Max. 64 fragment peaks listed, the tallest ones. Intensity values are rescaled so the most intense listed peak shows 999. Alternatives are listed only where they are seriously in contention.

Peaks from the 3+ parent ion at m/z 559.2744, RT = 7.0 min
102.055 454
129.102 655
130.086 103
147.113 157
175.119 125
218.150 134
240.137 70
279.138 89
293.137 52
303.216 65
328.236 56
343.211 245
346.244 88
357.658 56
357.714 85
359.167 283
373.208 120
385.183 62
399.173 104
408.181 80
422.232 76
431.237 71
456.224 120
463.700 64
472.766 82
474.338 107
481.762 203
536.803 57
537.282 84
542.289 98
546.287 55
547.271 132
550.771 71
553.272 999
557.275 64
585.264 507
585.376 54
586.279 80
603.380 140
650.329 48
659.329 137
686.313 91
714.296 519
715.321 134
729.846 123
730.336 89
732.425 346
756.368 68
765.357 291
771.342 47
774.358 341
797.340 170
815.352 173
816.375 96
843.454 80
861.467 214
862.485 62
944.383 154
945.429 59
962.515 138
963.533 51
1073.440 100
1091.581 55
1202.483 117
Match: SRDPEETEEEKKAK
Match confidence: confident, 99%
Chemical formula: C68H114N20O29
Monoisotopic mass: 1674.8061 Da
Matched intensity: 76%
Bond coverage: 11 of 13
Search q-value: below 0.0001
Neutral mass: 1674.801 Da
Order not shown by the fragments: S1-D3
Interpreted peaks:
147.113 → y1 +K
218.150 → y2 +A
346.244 → y3 +K
474.338 → y4 +K
603.380 → y5 +E
732.425 → y6 +E
861.467 → y7 +E
431.237 → y7++
962.515 → y8 +T
481.762 → y8++
546.287 → y9++ +E
659.329 → y11++ +PE
359.167 → b3 +SRD
456.224 → b4 +P
585.264 → b5 +E
293.137 → b5++
714.296 → b6 +E
357.658 → b6++
815.352 → b7 +T
408.181 → b7++
944.383 → b8 +E
1073.440 → b9 +E
1202.483 → b10 +E
729.846 → b12++ +KK
765.357 → b13++ +A
129.102 → y1-H2O
130.086 → y1-NH3
328.236 → y3-H2O
585.376 → y5-H2O
357.714 → y6-H2O++
843.454 → y7-H2O
422.232 → y7-H2O++
537.282 → y9-H2O++
650.329 → y11-H2O++
797.340 → b7-H2O
399.173 → b7-H2O++
463.700 → b8-H2O++
686.313 → a6
553.272 → prec-H2O+++
102.055 → imm. E

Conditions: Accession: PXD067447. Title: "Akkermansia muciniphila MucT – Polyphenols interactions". Sample from Akkermansia muciniphila ATCC BAA-835. The protein sample was treated with trypsin for digestion. Note that the data were acquired on Orbitrap Exploris 480 with HCD fragmentation.